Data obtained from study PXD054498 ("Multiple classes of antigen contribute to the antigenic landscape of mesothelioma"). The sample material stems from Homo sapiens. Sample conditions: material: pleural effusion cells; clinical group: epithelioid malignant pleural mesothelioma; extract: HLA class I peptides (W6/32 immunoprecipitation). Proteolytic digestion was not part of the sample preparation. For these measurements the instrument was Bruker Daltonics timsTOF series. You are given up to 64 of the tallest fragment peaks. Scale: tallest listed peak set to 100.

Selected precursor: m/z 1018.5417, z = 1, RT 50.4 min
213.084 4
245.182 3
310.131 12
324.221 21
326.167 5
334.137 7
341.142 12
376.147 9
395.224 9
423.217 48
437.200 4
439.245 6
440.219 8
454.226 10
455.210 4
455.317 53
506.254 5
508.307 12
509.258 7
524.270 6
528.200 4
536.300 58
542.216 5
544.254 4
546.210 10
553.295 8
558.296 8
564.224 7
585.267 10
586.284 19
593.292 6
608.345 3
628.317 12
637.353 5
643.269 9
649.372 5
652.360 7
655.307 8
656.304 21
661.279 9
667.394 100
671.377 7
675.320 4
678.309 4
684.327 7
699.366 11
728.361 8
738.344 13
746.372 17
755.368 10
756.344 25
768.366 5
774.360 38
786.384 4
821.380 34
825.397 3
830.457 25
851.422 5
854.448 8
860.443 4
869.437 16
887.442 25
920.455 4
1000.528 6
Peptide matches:
1. TSYPDPILL 0.99
Mods: none | Formula: C48H75N9O15 | Mass error: -3.8 ppm | Intensity explained: 60% | Bonds covered: 6 of 8 | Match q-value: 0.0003 | Protein: Tumor necrosis factor ligand superfamily member 10 (TNFSF10, P50591) | Position in protein: 214-222 | Precursor neutral mass: 1017.534 Da | Residues whose order the peaks leave open: T1-S2, P4-D5
Peak assignments:
245.182 → y_2
310.131 → PDP internal
324.221 → PIL internal
326.167 → DPI internal
376.147 → YPD internal
423.217 → PDPI internal
439.245 → DPIL internal
455.317 → y_4
536.300 → PDPIL internal
546.210 → b_5-H2O
564.224 → b_5
643.269 → b_6-H2O
661.279 → b_6
667.394 → y_6
746.372 → a_7
756.344 → b_7-H2O
774.360 → b_7
830.457 → y_7
869.437 → b_8-H2O
887.442 → b_8
1000.528 → precursor-H2O